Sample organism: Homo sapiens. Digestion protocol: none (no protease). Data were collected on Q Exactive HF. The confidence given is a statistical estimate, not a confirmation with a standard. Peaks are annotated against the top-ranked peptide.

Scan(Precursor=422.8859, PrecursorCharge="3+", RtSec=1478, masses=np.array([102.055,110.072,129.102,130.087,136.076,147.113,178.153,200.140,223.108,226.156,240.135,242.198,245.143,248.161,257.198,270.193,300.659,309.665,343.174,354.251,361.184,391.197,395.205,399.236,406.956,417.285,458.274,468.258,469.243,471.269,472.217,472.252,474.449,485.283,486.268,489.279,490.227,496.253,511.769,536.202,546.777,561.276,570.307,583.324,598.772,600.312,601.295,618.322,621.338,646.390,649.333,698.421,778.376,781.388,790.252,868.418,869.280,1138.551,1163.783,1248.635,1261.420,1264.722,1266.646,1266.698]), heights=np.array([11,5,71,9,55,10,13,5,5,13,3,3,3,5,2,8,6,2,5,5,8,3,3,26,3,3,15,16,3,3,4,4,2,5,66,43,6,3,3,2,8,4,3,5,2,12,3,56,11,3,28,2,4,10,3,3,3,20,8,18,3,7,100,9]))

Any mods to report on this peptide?
None to report.

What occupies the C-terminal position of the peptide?
K (lysine).

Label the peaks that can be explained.
147.113 is y1; 489.279 is y4; 245.143 is y4^2+; 618.322 is y5; 309.665 is y5^2+; 781.388 is y6; 391.197 is y6^2+; 868.418 is y7; 270.193 is b2; 399.236 is b3; 486.268 is b4; 649.333 is b5; 778.376 is b6; 496.253 is b8^2+; 129.102 is y1-18; 130.087 is y1-17; 471.269 is y4-18; 472.252 is y4-17; 600.312 is y5-18; 601.295 is y5-17; 300.659 is y5-18^2+; 490.227 is y8-18^2+; 546.777 is y9-18^2+; 468.258 is b4-18; 469.243 is b4-17; 242.198 is a2; 458.274 is a4; 621.338 is a5; 1266.646 is p; 343.174 is int. EGR; 472.217 is int. EGRE; 102.055 is E immonium; 136.076 is Y immonium

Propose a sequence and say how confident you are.
1. RIESYEGREK (confidence 0.99)

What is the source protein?
STARD3 N-terminal-like protein (STARD3NL, O95772), residues 36 to 45.

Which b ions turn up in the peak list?
b2, b3, b4, b5, b6 and b8.